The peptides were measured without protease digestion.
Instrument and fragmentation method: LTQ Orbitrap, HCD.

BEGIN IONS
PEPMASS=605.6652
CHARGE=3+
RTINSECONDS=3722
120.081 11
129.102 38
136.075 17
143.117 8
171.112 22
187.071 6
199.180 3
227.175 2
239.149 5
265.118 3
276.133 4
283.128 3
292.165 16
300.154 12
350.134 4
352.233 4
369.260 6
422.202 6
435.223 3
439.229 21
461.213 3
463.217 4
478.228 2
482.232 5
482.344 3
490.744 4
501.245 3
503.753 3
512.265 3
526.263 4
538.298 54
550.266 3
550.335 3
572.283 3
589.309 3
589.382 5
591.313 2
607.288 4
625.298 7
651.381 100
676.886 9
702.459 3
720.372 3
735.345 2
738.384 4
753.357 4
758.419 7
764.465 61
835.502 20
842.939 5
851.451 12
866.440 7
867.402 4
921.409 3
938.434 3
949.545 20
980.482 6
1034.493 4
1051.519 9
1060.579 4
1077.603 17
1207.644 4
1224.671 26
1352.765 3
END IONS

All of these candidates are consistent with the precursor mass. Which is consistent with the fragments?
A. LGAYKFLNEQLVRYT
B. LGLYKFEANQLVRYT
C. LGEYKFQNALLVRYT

C fits best. Match counts for b and y ions: 6 for A, 6 for B and 23 for C.

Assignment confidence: 0.99
Labelled peaks: 283.13: y2 +YT | 439.23: y3 +R | 538.30: y4 +V | 651.38: y5 +L | 764.47: y6 +L | 835.50: y7 +A | 949.55: y8 +N | 1077.60: y9 +Q | 1224.67: y10 +F | 1352.77: y11 +K | 676.89: y11(2+) | 758.42: y12(2+) +Y | 851.45: y14(2+) +GE | 171.11: b2 +LG | 300.15: b3 +E | 463.22: b4 +Y | 591.31: b5 +K | 738.38: b6 +F | 866.44: b7 +Q | 980.48: b8 +N | 490.74: b8(2+) | 1051.52: b9 +A | 526.26: b9(2+) | 265.12: y2-H2O | 422.20: y3-NH3 | 1060.58: y9-NH3 | 1207.64: y10-NH3 | 842.94: y14-NH3(2+) | 720.37: b6-H2O | 482.23: b8-NH3(2+) | 1034.49: b9-NH3 | 143.12: a2 | 435.22: a4 | 187.07: int GE | 199.18: int LL-CO | 227.18: int LL | 276.13: int FQ | 292.17: int YK | 350.13: int GEY | 369.26: int LVR | 461.21: int FQNA | 478.23: int GEYK | 482.34: int LLVR | 120.08: imm. F | 136.08: imm. Y